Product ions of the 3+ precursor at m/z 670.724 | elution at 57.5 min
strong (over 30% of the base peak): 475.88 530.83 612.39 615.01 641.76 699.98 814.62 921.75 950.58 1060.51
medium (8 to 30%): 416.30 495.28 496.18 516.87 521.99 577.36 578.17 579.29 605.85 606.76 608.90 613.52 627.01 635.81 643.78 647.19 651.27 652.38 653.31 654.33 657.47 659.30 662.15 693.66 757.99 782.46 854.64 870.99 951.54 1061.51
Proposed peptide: APTLIEVHQAPALGPVLGAR - high, 99%
Mods: none
Theoretical neutral mass: 2009.1422 Da
Backbone bonds with an ion: 14 of 19
Protein: Efflux transporter periplasmic adaptor subunit (BAE27_11755, A0A1E7YKT4)
Protein's organism: Acidithiobacillus caldus
Measured neutral mass: 2009.150 Da
Stretches of unproven order: H8-Q9, L13-G14, P15-V16, G18-R20
Annotated peaks: 416.30 -> y4; 475.88 -> y10^2+; 495.28 -> b9^2+; 521.99 -> b10-H2O^2+; 530.83 -> b10^2+; 579.29 -> b11^2+; 605.85 -> b12-H2O^2+; 612.39 -> y6; 613.52 -> y6 13C; 615.01 -> b12^2+ or y18^3+; 643.78 -> y13^2+; 647.19 -> y19^3+; 652.38 -> y7-NH3; 693.66 -> y14^2+; 699.98 -> b14^2+; 757.99 -> y15^2+; 782.46 -> y8; 814.62 -> y16^2+; 854.64 -> b17^2+; 870.99 -> y17^2+; 921.75 -> y18^2+; 950.58 -> y10; 951.54 -> y10 13C; 1060.51 -> b10; 1061.51 -> b10 13C

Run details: Sample species: Acidithiobacillus caldus. Experimental condition: strain: DSM 8584; genome: GCF_000175575.2; setting: axenic continuous culture, 38 °C; medium: Mackintosh basal salt medium with 5 mM potassium tetrathionate, pH 2.0. Proteolysis was carried out with trypsin. The peptide ions were fragmented by CID; the mass spectrometer was LTQ Orbitrap Elite. Fragment m/z values are accurate only to about 0.5.